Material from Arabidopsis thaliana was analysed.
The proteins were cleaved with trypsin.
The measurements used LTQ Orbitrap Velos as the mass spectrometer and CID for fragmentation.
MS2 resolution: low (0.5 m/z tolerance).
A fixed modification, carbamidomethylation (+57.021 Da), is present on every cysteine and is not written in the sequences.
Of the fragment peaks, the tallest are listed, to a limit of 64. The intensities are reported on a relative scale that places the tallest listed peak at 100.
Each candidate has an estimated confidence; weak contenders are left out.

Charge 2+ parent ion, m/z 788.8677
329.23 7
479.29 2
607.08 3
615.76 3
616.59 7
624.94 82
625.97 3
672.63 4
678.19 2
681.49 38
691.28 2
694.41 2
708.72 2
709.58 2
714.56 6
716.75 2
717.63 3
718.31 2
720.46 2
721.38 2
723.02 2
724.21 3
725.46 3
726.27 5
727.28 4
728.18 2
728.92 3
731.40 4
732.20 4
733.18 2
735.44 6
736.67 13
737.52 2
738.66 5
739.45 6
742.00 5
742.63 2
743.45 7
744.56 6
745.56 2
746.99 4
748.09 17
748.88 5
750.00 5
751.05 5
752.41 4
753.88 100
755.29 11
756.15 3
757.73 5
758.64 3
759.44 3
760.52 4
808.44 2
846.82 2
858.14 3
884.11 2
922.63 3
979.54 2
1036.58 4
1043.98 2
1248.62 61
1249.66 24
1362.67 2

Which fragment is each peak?
479.29  y5
694.41  y7 +NT
808.44  y8 +N
1036.58  y10 +NN
1248.62  y12 +PD
624.94  y12^2+
681.49  y13^2+ +I
329.23  b3 +SQI
736.67  y14-H2O^2+
752.41  b7-NH3
979.54  b9-H2O
1249.66  y12 M+1

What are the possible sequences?
SQIPDNNNNTSSSAK
P(correct): 99%
Runners-up: n/a

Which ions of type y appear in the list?
y5, y7, y8, y10, y12 and y13.

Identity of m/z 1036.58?
The ion observed at m/z 1036.58 is y10. It represents the last 10 residues (NNNNTSSSAK), charge 1+.

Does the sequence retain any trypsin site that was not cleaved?
Missed sites: 0.